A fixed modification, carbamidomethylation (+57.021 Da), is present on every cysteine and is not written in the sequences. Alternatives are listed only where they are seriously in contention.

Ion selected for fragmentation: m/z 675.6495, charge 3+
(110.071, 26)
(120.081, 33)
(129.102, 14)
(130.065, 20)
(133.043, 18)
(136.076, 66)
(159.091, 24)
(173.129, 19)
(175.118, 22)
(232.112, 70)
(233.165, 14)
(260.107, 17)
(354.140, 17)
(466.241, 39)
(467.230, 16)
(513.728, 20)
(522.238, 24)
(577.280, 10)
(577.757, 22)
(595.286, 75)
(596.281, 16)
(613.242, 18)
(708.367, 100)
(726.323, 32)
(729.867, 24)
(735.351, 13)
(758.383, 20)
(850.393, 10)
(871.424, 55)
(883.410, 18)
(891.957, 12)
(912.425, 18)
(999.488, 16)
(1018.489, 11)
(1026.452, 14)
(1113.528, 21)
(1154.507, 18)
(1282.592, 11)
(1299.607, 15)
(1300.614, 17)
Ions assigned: 175.118 is y1, 466.241 is y3, 595.286 is y4, 708.367 is y5, 871.424 is y6, 999.488 is y7, 1113.528 is y8, 1299.607 is y9, 883.410 is y13++, 260.107 is b2, 613.242 is b5, 726.323 is b6, 1026.452 is b8, 513.728 is b8++, 1154.507 is b9, 577.757 is b9++, 577.280 is y4-H2O, 1282.592 is y9-NH3, 133.043 is a1, 232.112 is a2, 354.140 is int DTH, 110.071 is imm(H), 136.076 is imm(Y), 159.091 is imm(W), 1300.614 is y9 isotope
Assignment: CVDTHIWNQYLEYQR (99%)
Modifications: only the fixed ones; Molecular formula: C90H129N25O27S; Matched intensity: 74%; Bond coverage: 10 of 14; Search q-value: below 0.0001; From protein: Damage-control phosphatase ARMT1 (Armt1, A6H630); Protein positions: 82-96; Order not fixed by the main ion series: C1-V2, D3-H5, Y13-Q14

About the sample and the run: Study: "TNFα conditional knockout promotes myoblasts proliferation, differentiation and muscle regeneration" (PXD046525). Species sampled: Mus musculus. The study asks how loss of TNFα in muscle affects myoblast differentiation and which proteins in the TNFα pathway change. Primary myoblasts from floxed control and TNFα conditional knockout mice were differentiated for 2 days, and their nuclear and cytoplasmic proteins were profiled separately. Sample conditions: material: primary myoblasts; genotype: floxed control (Tnf flox); time: 2 days differentiation; extract: cytoplasmic protein fraction. Peptides were produced with trypsin as the protease. The instrument was Orbitrap Exploris 480, and the fragmentation method was HCD.